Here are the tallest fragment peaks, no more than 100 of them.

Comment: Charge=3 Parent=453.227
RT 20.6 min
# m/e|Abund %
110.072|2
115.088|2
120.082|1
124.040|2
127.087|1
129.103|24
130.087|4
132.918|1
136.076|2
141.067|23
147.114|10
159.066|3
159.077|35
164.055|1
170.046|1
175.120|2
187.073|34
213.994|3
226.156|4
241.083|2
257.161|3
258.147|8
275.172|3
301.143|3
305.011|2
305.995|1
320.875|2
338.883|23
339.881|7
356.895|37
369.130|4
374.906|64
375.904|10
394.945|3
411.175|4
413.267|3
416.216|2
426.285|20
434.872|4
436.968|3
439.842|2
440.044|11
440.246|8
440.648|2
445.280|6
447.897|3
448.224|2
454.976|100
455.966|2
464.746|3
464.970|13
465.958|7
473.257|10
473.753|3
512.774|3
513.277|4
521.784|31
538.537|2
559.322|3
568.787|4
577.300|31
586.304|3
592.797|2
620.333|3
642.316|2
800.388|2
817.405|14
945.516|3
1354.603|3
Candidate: GEEPKEENGLQK, 99%
PTMs: none
Formula: C56H92N16O23
Calculated monoisotopic mass: 1356.6521 Da
Cleavages seen: 8 of 11
Taxon: Homo sapiens
Measured neutral mass: 1356.659 Da
Matched peaks: y(1)-H2O 129.103; y(1)-NH3 130.087; y(1) 147.114; a(2) 159.077; b(2) 187.073; y(2)-H2O 257.161; y(2)-NH3 258.147; y(2) 275.172; y(4) 445.280; y(8)-NH3^2+ 464.746; y(8)^2+ 473.257; y(9)-H2O^2+ 512.774; y(9)-H2O^2+ isotope 513.277; y(9)^2+ 521.784; y(5) 559.322; y(10)-H2O^2+ 577.300; y(10)^2+ 586.304; y(11)-NH3^2+ 642.316; y(7)-NH3 800.388; y(7) 817.405

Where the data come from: The sample was sourced from Homo sapiens. Which fragmentation method? HCD.